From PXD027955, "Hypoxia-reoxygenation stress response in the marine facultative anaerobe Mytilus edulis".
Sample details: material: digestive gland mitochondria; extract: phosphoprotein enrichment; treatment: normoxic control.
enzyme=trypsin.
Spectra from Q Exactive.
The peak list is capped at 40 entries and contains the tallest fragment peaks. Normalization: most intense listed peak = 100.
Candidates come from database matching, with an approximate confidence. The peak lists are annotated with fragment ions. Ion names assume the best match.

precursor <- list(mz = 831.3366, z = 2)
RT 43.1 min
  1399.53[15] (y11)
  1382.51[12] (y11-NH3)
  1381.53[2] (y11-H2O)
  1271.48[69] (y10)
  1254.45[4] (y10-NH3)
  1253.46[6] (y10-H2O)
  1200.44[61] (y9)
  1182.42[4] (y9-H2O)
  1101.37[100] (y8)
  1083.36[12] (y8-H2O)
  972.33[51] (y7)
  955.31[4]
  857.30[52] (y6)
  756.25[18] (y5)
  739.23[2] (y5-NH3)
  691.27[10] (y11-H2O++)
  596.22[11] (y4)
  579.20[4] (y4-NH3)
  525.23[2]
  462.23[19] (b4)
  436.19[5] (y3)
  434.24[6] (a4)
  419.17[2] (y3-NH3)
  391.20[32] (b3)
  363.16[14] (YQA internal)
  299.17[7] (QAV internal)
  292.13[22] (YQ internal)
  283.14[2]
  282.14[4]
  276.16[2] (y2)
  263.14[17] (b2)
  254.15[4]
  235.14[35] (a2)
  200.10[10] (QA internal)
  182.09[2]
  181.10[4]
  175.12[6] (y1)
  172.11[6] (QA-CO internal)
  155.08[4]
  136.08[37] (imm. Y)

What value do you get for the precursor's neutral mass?
Take the m/z, subtract 1.00728, multiply what remains by 2, and you get 1660.659 Da.

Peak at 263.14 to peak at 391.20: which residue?
The observed gap, 128.06, agrees with the residue mass of glutamine (Q), 128.06.

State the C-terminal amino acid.
That is arginine (R).

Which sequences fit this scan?
VYQAVEDTC[+57.0215]C[+57.0215]C[+57.0215]TR, probability 0.99